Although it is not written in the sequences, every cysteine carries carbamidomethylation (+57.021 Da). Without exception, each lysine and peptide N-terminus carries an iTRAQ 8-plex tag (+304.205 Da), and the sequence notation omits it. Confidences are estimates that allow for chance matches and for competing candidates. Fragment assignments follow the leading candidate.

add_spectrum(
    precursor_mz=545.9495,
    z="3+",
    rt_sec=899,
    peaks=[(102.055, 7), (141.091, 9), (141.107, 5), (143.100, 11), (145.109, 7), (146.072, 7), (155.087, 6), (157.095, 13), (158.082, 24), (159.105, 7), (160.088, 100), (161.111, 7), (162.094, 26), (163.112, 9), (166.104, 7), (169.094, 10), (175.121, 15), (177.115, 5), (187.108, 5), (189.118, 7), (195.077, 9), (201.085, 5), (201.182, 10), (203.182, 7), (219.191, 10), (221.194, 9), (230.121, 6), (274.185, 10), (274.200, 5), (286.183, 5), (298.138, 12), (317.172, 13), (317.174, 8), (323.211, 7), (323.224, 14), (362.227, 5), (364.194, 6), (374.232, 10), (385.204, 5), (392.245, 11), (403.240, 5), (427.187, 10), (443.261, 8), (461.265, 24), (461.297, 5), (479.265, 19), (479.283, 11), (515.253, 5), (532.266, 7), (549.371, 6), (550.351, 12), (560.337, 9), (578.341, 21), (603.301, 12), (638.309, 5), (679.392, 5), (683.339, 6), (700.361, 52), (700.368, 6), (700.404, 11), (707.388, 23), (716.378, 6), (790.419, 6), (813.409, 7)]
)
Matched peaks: {"175.121": "y1 +R", "274.185": "y2 +V", "532.266": "y4 +EE", "603.301": "y5 +A", "700.361": "y6 +P", "392.245": "b1 +S", "479.283": "b2 +S", "578.341": "b3 +V", "707.388": "b4 +E", "515.253": "y4-NH3", "683.339": "y6-NH3", "461.265": "b2-H2O", "560.337": "b3-H2O", "790.419": "b5-H2O", "550.351": "a3", "679.392": "a4", "298.138": "int(PAE)", "102.055": "imm(E)"}
Call: SSVETQPAEEVR - almost certain, 99%
Modified residues: only the fixed ones | Formula: C61[13C]7H114N19[15N]O26 | Monoisotopic mass: 1634.8418 Da | Explained intensity: 34% | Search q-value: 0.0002 | Organism: Mus musculus | Residues the ladder does not order: T5-Q6

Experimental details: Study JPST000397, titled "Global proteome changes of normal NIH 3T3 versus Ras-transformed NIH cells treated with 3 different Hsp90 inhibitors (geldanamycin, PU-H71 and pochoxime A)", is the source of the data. Derived from Mus musculus. Sample details: material: cultured fibroblast cells; time: 24 h treatment; medium: DMEM with 10% fetal bovine serum; mixed in run: normal NIH-3T3 and Ras-transformed NIH-3T3 cells treated with vehicle (DMSO), geldanamycin, PU-H71 or pochoxime A. Proteolytic enzyme: trypsin. Data were collected on TripleTOF 5600.